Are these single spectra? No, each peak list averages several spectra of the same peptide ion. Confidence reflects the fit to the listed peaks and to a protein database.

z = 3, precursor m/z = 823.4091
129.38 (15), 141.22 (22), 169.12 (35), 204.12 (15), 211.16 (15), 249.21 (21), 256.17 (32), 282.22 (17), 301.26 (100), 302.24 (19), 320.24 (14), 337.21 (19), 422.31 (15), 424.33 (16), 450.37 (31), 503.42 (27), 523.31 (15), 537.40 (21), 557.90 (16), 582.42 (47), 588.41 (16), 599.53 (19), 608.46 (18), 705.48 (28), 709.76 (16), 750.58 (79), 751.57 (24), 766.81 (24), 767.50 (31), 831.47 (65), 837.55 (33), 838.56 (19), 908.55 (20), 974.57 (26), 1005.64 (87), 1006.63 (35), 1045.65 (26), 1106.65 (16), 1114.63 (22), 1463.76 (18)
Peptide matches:
  TM(+15.99)AIQHFEASTETPASPAPALPGK (confident)
Mods: oxidation on M2; Chemical formula: C108H170N28O36S; Calculated monoisotopic mass: 2467.2053 Da
Matched peaks:
204.12  y2
249.21  b2
301.26  y3
320.24  b3
503.42  y11++
523.31  b9++
582.42  y6
608.46  b11-H2O++
750.58  y8
751.57  y8 M+1
837.55  y9
838.56  y9 M+1
908.55  y10
974.57  b8
1005.64  y11
1006.63  y11 M+1
1045.65  b9
1106.65  y12
1114.63  b10-H2O
1463.76  b13

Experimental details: Origin (species): Zea mays. Acquired with HCD fragmentation. Fragments were measured at unit resolution, so match them within 0.5 m/z.